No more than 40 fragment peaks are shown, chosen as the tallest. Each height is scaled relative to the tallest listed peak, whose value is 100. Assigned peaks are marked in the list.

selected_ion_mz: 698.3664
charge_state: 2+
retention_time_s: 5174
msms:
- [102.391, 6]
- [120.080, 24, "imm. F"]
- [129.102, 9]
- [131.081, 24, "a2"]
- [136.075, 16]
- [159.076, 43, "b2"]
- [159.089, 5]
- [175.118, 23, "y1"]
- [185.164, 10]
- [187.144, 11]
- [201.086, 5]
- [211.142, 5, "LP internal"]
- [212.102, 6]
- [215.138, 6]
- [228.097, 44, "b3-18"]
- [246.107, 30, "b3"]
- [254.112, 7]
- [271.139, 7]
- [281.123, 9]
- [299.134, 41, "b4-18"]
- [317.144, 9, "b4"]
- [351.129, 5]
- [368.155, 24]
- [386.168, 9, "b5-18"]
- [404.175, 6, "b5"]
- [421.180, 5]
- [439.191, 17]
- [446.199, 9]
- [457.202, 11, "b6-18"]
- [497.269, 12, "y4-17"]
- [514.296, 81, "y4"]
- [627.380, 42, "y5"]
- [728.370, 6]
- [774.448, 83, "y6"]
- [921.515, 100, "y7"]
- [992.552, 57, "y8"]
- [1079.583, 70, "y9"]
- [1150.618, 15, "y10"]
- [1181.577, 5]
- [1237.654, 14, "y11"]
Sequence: SASASAFFLPLER
Match probability: 99%
Molecular formula: C64H98N16O19 | Explained intensity: 81% | Bond coverage: 9 of 12 | Observed mass: 1394.718 Da | Stretches of unproven order: S1-A2, P10-E12

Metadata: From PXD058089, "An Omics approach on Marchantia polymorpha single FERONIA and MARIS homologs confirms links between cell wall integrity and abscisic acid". The sample is from Marchantia polymorpha. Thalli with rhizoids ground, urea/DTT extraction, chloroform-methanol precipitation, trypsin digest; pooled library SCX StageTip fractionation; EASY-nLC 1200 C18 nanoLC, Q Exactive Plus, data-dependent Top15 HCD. The sample: run type: fraction series; material: thallus with rhizoids; pooled conditions: Tak-1, Tak-2, Mpfer-1, Mpmri-1; extract: strong cation exchange fractionation; fraction: SCX fraction 8. Enzymatic digestion was performed using trypsin. Fragmentation by HCD; spectra measured on Q Exactive Plus.